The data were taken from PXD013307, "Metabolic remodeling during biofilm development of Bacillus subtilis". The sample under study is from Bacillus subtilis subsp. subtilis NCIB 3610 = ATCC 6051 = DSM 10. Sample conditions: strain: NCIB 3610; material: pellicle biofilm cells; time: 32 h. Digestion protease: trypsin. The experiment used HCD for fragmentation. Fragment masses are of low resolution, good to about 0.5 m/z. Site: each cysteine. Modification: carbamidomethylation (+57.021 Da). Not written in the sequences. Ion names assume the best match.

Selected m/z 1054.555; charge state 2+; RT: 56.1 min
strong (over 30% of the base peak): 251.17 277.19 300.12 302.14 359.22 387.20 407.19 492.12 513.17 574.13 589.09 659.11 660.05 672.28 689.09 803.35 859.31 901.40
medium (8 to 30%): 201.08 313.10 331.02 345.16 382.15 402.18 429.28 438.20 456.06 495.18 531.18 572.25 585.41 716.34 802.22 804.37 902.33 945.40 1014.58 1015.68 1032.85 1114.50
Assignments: 300.12 (b3), 359.22 (y3), 387.20 (b4), 513.17 (b6-18), 531.18 (b6), 585.41 (y5), 672.28 (y6)
ID: SVLSGSMEPEFNTGSLILVK
Estimated confidence: probable, 90%
Monoisotopic mass: 2107.0871 Da
Explained intensity: 18%
Observed mass: 2107.095 Da
Stretches of unproven order: S1-L3, G5-S6, M7-G14, L18-K20